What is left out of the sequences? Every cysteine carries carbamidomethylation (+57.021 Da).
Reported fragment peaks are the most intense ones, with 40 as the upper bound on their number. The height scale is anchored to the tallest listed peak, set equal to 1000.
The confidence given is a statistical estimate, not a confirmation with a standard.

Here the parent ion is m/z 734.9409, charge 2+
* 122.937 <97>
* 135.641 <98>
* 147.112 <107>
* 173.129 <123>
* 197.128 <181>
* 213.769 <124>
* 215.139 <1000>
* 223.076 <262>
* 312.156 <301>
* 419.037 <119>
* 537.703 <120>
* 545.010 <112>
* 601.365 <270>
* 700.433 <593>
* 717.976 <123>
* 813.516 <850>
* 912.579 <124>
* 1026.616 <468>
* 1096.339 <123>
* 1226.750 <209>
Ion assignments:
147.112	y1 +K
601.365	y5
700.433	y6 +V
813.516	y7 +L
912.579	y8 +V
1226.750	y11 +SLN
312.156	b3-H2O
215.139	a2
Plausible peptides:
- EISLNVLVNQVLK, 99%
Mods: none | Monoisotopic mass: 1467.8661 Da | Precursor mass error: +0.8 ppm | Matched intensity: 64% | Bonds covered: 6 of 12 | Protein: Uncharacterized protein (NVIE_003980, A0A060HLY3) | Protein positions: 41-53 | Taxon: Nitrososphaera viennensis | Measured neutral mass: 1467.867 Da | Residues the ladder does not order: E1-I2, S3-N5, N9-L12

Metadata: Sample from Nitrososphaera viennensis EN76. Experimental condition: strain: EN76; material: cells; treatment: copper limitation (TETA chelator); time: 13 days; extract: TRIzol protein extract. Enzyme: trypsin. The spectra were recorded on Q Exactive Plus. Where isotope peaks gave a fragment's charge, it was converted to its singly charged m/z.